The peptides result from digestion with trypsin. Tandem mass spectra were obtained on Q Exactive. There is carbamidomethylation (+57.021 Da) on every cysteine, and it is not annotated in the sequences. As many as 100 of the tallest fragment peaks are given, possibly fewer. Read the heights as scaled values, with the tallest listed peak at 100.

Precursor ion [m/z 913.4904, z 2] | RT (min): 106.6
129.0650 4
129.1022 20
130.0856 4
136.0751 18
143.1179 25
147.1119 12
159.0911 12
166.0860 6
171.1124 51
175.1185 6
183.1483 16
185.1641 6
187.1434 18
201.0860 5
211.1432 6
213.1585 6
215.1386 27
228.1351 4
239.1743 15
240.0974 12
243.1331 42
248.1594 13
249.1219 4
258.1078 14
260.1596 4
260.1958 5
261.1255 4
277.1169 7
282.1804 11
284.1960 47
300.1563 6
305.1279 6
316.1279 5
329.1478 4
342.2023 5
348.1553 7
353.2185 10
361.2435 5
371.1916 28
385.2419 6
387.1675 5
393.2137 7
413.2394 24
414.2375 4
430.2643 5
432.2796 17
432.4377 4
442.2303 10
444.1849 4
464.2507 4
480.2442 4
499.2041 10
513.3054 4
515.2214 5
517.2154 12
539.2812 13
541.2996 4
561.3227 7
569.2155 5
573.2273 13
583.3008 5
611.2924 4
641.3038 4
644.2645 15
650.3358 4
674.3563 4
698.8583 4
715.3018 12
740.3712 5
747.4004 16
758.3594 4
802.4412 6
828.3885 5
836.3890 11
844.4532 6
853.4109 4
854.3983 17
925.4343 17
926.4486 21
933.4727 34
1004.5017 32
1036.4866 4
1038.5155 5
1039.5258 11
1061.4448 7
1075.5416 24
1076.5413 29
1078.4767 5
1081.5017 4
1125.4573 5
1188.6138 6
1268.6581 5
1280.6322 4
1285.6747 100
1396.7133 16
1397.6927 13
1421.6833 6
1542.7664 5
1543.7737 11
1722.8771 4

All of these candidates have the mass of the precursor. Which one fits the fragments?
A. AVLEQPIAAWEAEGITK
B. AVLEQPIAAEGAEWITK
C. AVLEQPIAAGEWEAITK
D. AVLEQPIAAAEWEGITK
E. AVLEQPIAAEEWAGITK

C fits best.

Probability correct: 99%
Annotation:
129.0650,int. AG
129.1022,y1-H2O
130.0856,y1-NH3
143.1179,a2
147.1119,y1
159.0911,imm(W)
171.1124,b2
183.1483,int. PI-CO
185.1641,int. VL-CO
187.1434,int. IT-CO
201.0860,int. EA
211.1432,int. PI
213.1585,int. VL
215.1386,int. IT
240.0974,int. EQ-H2O
243.1331,int. LE
248.1594,y2
258.1078,int. EQ
282.1804,int. PIA
284.1960,b3
316.1279,int. EW
342.2023,int. VLE
353.2185,int. PIAA
361.2435,y3
371.1916,int. LEQ
385.2419,a4
387.1675,int. WEA
413.2394,b4
432.2796,y4
444.1849,int. AGEW
513.3054,a5
539.2812,int. PIAAGE
541.2996,b5
561.3227,y5
698.8583,y13-NH3(2+)
747.4004,y6
933.4727,y8
1004.5017,y9
1075.5416,y10
1076.5413,y10 13C
1188.6138,y11
1268.6581,y12-NH3
1285.6747,y12
1396.7133,y13-NH3
1542.7664,y14